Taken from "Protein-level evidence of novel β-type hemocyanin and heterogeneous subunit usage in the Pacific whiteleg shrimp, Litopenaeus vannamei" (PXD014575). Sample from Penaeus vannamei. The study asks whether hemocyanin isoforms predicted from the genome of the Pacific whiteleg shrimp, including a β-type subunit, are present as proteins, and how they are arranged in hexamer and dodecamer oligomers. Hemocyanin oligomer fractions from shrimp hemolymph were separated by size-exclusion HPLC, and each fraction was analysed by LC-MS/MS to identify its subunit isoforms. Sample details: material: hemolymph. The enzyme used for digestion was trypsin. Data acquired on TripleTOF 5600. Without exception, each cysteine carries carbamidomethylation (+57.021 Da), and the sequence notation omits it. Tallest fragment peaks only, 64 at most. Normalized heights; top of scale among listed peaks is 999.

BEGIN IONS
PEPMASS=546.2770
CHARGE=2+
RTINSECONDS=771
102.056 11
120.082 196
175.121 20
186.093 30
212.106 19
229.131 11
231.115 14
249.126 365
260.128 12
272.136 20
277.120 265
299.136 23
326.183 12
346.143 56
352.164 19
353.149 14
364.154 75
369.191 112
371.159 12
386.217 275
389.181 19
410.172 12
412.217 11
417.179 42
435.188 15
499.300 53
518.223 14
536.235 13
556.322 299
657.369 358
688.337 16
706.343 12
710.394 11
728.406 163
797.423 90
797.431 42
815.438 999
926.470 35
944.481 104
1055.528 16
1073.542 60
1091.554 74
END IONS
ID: FESATGLPNR
How sure: 0.50
Next best: FESATGIPNR (confidence 0.50)
Peak annotations (first sequence): 815.438 is y8, 249.126 is a2, 657.369 is y6, 556.322 is y5, 386.217 is y3, 277.120 is b2, 120.082 is imm. F, 728.406 is y7, 369.191 is y3-NH3, 944.481 is y9, 797.423 is y8-H2O, 364.154 is b3, 1091.554 is precursor, 346.143 is b3-H2O, 499.300 is y4, 417.179 is b4-H2O, 926.470 is y9-H2O, 175.121 is y1, 272.136 is y2-NH3, 688.337 is b7-H2O, 435.188 is b4, 518.223 is b5-H2O, 536.235 is b5, 706.343 is b7, 710.394 is y7-H2O, 102.056 is imm. E